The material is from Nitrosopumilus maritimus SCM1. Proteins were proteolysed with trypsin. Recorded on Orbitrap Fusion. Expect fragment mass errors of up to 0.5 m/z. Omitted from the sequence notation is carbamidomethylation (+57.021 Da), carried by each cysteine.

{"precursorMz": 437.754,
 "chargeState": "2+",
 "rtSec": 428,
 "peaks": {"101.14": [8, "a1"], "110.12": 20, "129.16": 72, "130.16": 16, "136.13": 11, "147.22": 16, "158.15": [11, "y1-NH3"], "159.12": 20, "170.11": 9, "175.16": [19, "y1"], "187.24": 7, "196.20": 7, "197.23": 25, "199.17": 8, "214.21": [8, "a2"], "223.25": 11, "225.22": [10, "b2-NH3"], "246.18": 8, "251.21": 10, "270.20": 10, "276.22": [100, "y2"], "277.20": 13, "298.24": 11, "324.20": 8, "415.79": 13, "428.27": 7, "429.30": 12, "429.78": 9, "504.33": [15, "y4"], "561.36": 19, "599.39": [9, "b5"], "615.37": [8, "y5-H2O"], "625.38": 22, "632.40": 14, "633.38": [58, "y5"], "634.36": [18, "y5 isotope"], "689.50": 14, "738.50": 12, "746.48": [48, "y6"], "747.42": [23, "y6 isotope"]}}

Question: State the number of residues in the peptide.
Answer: Peptide length = 7 residues.

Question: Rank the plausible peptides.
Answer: KLEIDTR
ID confidence: near certain
Not ruled out: nothing close